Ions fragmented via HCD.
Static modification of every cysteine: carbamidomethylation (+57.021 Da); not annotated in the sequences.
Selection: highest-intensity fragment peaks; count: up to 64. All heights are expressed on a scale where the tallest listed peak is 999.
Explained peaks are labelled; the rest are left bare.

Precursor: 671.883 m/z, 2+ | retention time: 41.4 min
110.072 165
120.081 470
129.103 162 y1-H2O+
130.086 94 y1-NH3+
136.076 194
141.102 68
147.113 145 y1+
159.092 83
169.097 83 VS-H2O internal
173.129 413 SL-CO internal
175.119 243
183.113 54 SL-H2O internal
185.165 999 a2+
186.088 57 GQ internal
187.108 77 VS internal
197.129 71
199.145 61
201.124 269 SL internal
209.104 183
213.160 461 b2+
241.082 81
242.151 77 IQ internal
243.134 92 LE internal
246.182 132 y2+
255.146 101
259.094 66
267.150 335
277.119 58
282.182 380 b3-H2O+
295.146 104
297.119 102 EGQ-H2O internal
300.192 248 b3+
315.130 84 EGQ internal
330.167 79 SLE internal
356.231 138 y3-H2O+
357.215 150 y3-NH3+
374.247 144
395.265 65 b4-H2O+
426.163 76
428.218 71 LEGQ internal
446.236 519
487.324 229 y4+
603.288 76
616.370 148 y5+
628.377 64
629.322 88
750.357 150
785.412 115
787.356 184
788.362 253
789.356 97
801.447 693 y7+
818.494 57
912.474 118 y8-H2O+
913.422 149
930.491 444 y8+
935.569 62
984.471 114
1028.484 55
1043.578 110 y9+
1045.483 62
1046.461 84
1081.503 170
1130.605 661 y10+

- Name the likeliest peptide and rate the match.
  IVSLEGQEIQVK, confident

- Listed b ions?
  b2 and b3.